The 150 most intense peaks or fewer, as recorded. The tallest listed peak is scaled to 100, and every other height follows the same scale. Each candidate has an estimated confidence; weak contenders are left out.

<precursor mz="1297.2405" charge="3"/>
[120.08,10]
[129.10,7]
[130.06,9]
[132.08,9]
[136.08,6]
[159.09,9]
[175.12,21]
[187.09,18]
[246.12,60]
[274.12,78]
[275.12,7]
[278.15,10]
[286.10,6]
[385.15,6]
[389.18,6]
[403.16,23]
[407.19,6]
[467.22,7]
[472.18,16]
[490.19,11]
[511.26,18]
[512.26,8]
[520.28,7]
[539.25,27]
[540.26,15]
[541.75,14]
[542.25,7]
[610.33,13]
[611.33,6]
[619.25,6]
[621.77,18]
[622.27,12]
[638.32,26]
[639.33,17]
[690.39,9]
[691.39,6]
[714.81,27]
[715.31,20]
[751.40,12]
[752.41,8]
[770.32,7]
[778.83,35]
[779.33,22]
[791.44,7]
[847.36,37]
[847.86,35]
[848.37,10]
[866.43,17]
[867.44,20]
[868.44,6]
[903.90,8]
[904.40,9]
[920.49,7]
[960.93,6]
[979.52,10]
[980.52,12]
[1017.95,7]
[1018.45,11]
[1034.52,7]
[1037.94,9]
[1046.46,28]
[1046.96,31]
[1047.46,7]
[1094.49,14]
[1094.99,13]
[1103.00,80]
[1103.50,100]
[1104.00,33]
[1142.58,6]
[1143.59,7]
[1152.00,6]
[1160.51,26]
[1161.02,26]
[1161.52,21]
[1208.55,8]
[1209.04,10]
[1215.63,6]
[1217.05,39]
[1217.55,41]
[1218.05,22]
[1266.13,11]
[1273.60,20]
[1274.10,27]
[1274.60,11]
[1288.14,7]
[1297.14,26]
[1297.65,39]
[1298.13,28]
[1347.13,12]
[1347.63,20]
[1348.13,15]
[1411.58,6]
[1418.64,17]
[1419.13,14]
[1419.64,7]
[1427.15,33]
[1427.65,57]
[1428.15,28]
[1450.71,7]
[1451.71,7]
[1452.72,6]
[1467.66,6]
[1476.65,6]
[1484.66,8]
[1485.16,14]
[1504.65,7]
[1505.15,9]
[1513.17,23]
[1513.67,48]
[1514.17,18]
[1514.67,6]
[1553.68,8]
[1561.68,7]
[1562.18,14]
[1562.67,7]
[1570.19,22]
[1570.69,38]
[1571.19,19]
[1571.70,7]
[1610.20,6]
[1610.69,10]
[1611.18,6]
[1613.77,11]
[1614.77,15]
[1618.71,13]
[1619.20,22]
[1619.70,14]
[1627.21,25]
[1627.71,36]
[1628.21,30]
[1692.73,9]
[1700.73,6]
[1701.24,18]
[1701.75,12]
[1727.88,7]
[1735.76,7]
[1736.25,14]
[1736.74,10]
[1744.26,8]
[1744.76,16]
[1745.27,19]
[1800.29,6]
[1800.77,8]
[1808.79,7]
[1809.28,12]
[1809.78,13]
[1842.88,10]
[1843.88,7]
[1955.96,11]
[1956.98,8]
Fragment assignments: 120.08 (immonium F); 136.08 (immonium Y); 159.09 (immonium W); 175.12 (y1); 246.12 (a2); 274.12 (b2); 275.12 (b2 13C); 385.15 (b3-H2O); 403.16 (b3); 467.22 (y3); 472.18 (b4-H2O); 490.19 (b4); 541.75 (y9^2); 542.25 (y9^2 13C); 619.25 (b5-H2O); 621.77 (y10^2); 622.27 (y10^2 13C); 714.81 (y11^2); 715.31 (y11^2 13C); 770.32 (y12-NH3^2); 778.83 (y12^2); 779.33 (y12^2 13C); 847.36 (y13^2); 847.86 (y13^2 13C); 848.37 (y13^2 13C2); 903.90 (y14^2); 904.40 (y14^2 13C); 960.93 (y15^2); 1017.95 (y16^2); 1018.45 (y16^2 13C); 1037.94 (y17-NH3^2); 1046.46 (y17^2); 1046.96 (y17^2 13C); 1047.46 (y17^2 13C2); 1094.49 (y18-NH3^2); 1094.99 (y18-NH3^2 13C); 1103.00 (y18^2); 1103.50 (y18^2 13C); 1104.00 (y18^2 13C2); 1152.00 (y19-NH3^2); 1160.51 (y19^2); 1161.02 (y19^2 13C); 1161.52 (y19^2 13C2); 1217.05 (y20^2); 1217.55 (y20^2 13C); 1218.05 (y20^2 13C2); 1273.60 (y21^2); 1274.10 (y21^2 13C); 1274.60 (y21^2 13C2); 1347.13 (y22^2); 1347.63 (y22^2 13C); 1348.13 (y22^2 13C2); 1411.58 (y11-NH3); 1418.64 (y23-NH3^2); 1419.13 (y23-NH3^2 13C); 1419.64 (y23-NH3^2 13C2); 1427.15 (y23^2); 1427.65 (y23^2 13C); 1428.15 (y23^2 13C2); 1484.66 (y24^2); 1485.16 (y24^2 13C); 1504.65 (y25-NH3^2); 1505.15 (y25-NH3^2 13C); 1513.17 (y25^2); 1513.67 (y25^2 13C); 1514.17 (y25^2 13C2); 1514.67 (y25^2 13C3); 1561.68 (y26-NH3^2); 1562.18 (y26-NH3^2 13C); 1562.67 (y26-NH3^2 13C2); 1570.19 (y26^2); 1570.69 (y26^2 13C); 1571.19 (y26^2 13C2); 1571.70 (y26^2 13C3); 1618.71 (y27-NH3^2); 1619.20 (y27-NH3^2 13C); 1619.70 (y27-NH3^2 13C2); 1627.21 (y27^2); 1627.71 (y27^2 13C); 1628.21 (y27^2 13C2); 1735.76 (y29-NH3^2); 1736.25 (y29-NH3^2 13C); 1736.74 (y29-NH3^2 13C2); 1744.26 (y29^2); 1744.76 (y29^2 13C); 1745.27 (y29^2 13C2); 1808.79 (y30^2); 1809.28 (y30^2 13C); 1809.78 (y30^2 13C2)
Proposed peptide: SWESFNNGDC[Carbamidomethyl]FILDLGNNIHQWC[Carbamidomethyl]GSNSNRYER
How sure: fairly high
Chemical formula: C166H237N51O55S2; Calculated monoisotopic mass: 3888.6758 Da; Mass error: +6.1 ppm; Matched intensity: 73%; Source protein: Gelsolin (GSN, P06396); Protein positions: 206-237; Order not fixed by the main ion series: S1-W2, G24-R29, Y30-E31

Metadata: This sample is of Homo sapiens origin. Sample details: clinical group: histologically normal; time: fetal; material: liver; extract: basic reversed-phase peptide fractionation; method: basic reversed-phase fractionation, LTQ Orbitrap Elite; fraction: 01. The fragments were produced by HCD.